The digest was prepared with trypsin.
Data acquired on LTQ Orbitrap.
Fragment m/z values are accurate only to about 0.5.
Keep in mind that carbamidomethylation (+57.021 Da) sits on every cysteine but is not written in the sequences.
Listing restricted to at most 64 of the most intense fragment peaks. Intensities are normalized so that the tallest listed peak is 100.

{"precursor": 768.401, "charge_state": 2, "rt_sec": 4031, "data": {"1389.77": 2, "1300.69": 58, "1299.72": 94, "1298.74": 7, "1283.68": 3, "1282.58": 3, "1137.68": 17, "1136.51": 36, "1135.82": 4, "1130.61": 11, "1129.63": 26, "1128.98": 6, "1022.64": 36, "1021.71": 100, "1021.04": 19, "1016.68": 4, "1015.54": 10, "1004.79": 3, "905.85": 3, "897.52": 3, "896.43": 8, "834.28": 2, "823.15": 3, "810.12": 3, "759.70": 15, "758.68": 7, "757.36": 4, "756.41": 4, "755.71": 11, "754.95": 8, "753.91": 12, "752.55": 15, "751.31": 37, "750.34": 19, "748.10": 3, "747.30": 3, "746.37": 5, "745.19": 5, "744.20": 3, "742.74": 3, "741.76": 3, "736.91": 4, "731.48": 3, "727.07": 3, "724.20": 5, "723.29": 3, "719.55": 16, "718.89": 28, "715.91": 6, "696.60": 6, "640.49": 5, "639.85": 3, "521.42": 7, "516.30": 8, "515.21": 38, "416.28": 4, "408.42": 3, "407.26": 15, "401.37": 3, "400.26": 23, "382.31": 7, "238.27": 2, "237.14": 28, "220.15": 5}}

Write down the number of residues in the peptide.
Residue count: 13.

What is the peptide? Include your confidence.
VHYDPNGILNPYK(+6.02) (0.99)

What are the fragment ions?
220.15 (b2-NH3) | 237.14 (b2) | 382.31 (b3-H2O) | 400.26 (b3) | 401.37 (b3 isotope) | 515.21 (b4) | 516.30 (b4 isotope) | 640.49 (y5) | 718.89 (y12++) | 759.70 (prec-H2O++) | 896.43 (b8) | 897.52 (b8 isotope) | 1021.71 (y9) | 1022.64 (y9 isotope) | 1136.51 (y10) | 1137.68 (y10 isotope) | 1282.58 (y11-NH3) | 1283.68 (y11-NH3 isotope) | 1299.72 (y11) | 1300.69 (y11 isotope)

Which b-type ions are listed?
b2, b3, b4 and b8.

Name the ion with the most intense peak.
The peak at m/z 1021.71 comes from y9, that is, the last 9 residues (PNGILNPYK), charge 1+.

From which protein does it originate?
D-2-hydroxyglutarate--pyruvate transhydrogenase DLD2 (DLD2, P46681), residues 516 to 528.

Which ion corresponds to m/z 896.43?
m/z 896.43 = b8; the first 8 residues (VHYDPNGI), charge 1+.